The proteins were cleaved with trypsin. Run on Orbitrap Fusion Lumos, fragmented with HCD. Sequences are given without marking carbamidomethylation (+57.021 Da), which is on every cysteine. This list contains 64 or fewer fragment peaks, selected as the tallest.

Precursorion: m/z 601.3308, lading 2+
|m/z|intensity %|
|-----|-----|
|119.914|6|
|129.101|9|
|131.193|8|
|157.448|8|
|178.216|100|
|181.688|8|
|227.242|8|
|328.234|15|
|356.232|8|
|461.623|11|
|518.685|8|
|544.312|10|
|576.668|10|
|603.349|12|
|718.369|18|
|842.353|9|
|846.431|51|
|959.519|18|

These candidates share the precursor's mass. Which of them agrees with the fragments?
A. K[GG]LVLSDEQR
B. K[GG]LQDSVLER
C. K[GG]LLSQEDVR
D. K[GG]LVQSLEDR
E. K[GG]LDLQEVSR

K[GG]LQDSVLER, candidate B. The counts of b and y ions that match are 3 for A, 5 for B, 3 for C, 3 for D and 3 for E.

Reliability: 99%
Peak labels:
| m/z | ion |
|---|---|
| 603.35 | y5 |
| 718.37 | y6 |
| 846.43 | y7 |
| 959.52 | y8 |
| 356.23 | b2 |
| 328.23 | a2 |